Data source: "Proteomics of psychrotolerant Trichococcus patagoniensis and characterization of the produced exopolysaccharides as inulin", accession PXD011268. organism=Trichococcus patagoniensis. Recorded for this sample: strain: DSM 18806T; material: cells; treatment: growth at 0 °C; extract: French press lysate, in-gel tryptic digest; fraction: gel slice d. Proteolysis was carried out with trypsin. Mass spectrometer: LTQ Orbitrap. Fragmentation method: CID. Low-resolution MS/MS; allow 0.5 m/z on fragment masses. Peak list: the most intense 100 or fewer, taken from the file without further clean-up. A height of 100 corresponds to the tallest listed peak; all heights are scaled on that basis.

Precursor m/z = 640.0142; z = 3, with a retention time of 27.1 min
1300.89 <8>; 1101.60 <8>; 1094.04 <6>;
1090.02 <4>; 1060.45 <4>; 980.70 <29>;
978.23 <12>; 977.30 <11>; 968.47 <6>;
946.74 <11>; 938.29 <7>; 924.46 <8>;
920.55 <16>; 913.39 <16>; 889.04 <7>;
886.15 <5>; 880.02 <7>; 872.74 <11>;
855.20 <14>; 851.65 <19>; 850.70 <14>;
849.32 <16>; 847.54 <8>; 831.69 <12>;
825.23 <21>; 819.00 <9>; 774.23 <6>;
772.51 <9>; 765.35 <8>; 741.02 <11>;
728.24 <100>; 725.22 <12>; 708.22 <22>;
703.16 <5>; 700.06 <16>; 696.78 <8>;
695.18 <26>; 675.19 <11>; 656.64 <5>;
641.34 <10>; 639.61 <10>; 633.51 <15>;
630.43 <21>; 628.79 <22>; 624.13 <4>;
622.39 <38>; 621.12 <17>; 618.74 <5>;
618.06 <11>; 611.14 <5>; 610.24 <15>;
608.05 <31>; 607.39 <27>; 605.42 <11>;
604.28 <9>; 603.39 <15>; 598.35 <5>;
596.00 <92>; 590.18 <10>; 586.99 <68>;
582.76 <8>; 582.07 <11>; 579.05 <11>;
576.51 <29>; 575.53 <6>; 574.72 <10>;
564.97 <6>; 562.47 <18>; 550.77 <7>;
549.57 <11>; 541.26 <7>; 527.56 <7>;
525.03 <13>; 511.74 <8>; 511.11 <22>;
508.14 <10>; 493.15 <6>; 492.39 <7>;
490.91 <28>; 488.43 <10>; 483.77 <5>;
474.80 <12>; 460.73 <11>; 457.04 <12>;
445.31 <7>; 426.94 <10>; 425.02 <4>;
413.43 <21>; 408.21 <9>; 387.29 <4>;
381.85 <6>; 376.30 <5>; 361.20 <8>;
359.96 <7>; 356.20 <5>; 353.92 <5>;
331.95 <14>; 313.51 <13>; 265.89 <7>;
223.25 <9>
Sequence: REVMPDPIYNSKLVTR
Probability: 0.95
Theoretical neutral mass: 1917.0142 Da | Precursor error: +3.4 ppm | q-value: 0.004 | Organism: Trichococcus patagoniensis | Stretches of unproven order: R1-D6, S11-K12, V14-R16
Annotation:
m/z 413.43: b7++
m/z 460.73: b8-H2O++
m/z 488.43: y4+
m/z 490.91: y8++
m/z 586.99: y10-H2O++
m/z 596.00: y10++
m/z 598.35: y5-H2O+
m/z 608.05: b10++
m/z 728.24: b6+
m/z 772.51: b13++
m/z 825.23: b7+
m/z 938.29: b8+
m/z 1101.60: b9+